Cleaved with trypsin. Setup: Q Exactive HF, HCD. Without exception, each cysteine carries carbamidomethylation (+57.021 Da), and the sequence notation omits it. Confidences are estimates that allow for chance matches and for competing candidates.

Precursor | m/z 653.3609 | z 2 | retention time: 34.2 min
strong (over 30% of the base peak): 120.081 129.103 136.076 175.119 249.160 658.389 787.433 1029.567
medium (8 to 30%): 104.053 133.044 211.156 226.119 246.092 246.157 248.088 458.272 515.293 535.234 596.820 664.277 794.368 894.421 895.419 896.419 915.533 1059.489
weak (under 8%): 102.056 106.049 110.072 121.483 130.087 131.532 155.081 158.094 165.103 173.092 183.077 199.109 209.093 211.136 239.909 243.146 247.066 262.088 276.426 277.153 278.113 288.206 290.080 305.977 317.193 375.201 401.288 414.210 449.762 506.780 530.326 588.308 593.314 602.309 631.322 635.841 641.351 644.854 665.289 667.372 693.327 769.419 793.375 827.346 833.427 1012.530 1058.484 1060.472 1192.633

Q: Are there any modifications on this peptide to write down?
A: No modifications to list.

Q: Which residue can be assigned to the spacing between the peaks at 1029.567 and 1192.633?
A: The difference is 163.066, which corresponds to tyrosine (Y), residue mass 163.063.

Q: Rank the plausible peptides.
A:
1) LYNKEQELLR - 99%

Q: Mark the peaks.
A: immonium E 102.056, immonium Y 136.076, y1-NH3 158.094, y1 175.119, NK internal 243.146, a2 249.160, b2 277.153, YN internal 278.113, y2 288.206, y3 401.288, y7-NH3++ 449.762, y7++ 458.272, y8-NH3++ 506.780, y8++ 515.293, y4 530.326, y9-NH3++ 588.308, y9++ 596.820, y5-NH3 641.351, parent-NH3++ 644.854, y5 658.389, y6-H2O 769.419, y6 787.433, y7 915.533, y8-NH3 1012.530, y8 1029.567, y9 1192.633

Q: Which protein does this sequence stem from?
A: Acyl-CoA dehydrogenase, short-chain specific (acdB, Q188I5), residues 2 to 11.

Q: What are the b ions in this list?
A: b2.

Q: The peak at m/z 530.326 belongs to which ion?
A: The peak at m/z 530.326 is y4: the last 4 residues (ELLR), charge 1+.